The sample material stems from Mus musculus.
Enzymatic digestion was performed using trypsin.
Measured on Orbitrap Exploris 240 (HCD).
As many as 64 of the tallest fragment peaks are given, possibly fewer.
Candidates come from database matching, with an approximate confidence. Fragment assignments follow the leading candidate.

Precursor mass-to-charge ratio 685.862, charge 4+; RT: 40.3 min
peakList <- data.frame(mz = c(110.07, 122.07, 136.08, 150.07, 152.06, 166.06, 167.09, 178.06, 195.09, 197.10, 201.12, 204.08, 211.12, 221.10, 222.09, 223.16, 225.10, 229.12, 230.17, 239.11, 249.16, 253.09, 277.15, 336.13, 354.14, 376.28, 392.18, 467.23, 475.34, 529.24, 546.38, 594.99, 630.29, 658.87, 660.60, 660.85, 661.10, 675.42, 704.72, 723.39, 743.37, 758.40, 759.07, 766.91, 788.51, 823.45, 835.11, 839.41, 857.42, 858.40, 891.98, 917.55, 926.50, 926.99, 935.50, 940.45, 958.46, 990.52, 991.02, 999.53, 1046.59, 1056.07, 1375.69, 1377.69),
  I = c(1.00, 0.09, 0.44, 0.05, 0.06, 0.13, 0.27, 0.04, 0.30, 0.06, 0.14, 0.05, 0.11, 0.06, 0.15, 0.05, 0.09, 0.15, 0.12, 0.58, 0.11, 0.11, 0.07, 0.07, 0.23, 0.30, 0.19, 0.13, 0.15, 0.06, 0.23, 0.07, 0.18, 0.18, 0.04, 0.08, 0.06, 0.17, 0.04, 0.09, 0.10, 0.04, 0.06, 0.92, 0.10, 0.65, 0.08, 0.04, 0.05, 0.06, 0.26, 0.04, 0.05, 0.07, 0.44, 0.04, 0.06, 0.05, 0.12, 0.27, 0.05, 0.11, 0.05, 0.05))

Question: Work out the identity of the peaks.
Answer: imm H 110.07; y11²⁺ 766.91; y12²⁺ 823.45; b2 239.11; imm Y 136.08; y14²⁺ 935.50; y1 376.28; y15²⁺ 999.53; y13²⁺ 891.98; y3 546.38; b3 354.14; internal DLY 392.18; b5 630.29; y9²⁺ 658.87; y4 675.42; internal DL 229.12; y2 475.34; internal IS 201.12; b4 467.23; cleaved tag 230.17; y15-NH3²⁺ 991.02; internal HD 253.09; y16²⁺ 1056.07; a2 211.12; internal LY-CO 249.16; b6 743.37; y5 788.51; internal SH 225.10; y10²⁺ 723.39; y20⁴⁺ 13C 660.85; b3-H2O 336.13; internal LY 277.15; y14-NH3²⁺ 926.99; y13³⁺ 594.99; internal SH-CO 197.10; internal HDLY 529.24; b2-H2O 221.10; b8 958.46; y20⁴⁺ 13C2 661.10; y15-H2O²⁺ 990.52; y7 1046.59; y14-H2O²⁺ 926.50; y11-NH3²⁺ 758.40; y20⁴⁺ 660.60; y6 917.55; b8-H2O 940.45; b14-NH3²⁺ 839.41

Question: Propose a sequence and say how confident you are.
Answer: THDLYIQSHISENREEIEAVK(+229.16), 99%